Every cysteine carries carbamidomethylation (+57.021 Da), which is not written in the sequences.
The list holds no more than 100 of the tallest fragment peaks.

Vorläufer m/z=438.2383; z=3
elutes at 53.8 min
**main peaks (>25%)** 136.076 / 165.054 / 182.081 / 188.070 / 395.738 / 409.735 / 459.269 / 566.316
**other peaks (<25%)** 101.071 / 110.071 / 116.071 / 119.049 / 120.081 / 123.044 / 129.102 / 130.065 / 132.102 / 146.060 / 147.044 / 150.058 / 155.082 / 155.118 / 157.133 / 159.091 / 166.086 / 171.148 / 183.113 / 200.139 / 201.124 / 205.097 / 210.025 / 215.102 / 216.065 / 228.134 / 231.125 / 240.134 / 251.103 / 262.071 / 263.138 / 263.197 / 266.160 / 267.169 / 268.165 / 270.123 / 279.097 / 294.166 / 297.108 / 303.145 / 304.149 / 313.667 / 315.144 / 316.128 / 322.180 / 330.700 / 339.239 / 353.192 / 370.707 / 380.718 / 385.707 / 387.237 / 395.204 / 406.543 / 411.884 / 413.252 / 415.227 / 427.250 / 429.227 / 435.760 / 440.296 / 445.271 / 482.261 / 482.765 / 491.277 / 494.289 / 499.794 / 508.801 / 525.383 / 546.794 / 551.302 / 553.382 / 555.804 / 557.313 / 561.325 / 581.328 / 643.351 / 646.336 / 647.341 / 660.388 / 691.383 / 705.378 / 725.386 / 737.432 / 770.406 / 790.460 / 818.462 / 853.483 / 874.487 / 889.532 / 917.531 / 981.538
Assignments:
y1 182.081
y2 297.108
b4 395.204
b5 551.302
b7 705.378
b7^2 353.192
b8 818.462
b8^2 409.735
b9 917.531
b9^2 459.269
b10^2 508.801
b11^2 566.316
y2-H2O 279.097
y6-H2O 647.341
b3-H2O 240.134
b10-H2O^2 499.794
b11-H2O^2 557.313
a9 889.532
int(PG) 155.082
int(SI-H2O) 183.113
int(SI) 201.124
int(VD) 215.102
int(PGI) 268.165
int(HR) 294.166
int(PGIVVD) 581.328
immonium H 110.071
immonium Y 136.076
Best candidate: GSIHRPGIVVDY, confident, 99%
Molecular formula: C59H93N17O17 | Theoretical neutral mass: 1311.6935 Da | Mass error: -0.4 ppm | Protein: DBIRD complex subunit ZNF326 (ZNF326, Q5BKZ1) | Location: 211-222 | Species: Homo sapiens | Neutral mass: 1311.693 Da

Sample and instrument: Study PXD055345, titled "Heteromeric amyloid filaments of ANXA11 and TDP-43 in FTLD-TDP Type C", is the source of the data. Organism: Homo sapiens. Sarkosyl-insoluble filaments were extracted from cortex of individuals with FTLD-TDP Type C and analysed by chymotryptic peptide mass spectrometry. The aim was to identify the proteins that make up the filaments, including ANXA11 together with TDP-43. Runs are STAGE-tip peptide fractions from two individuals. Protease: chymotrypsin. Spectra from Q Exactive Plus, fragmentation method HCD.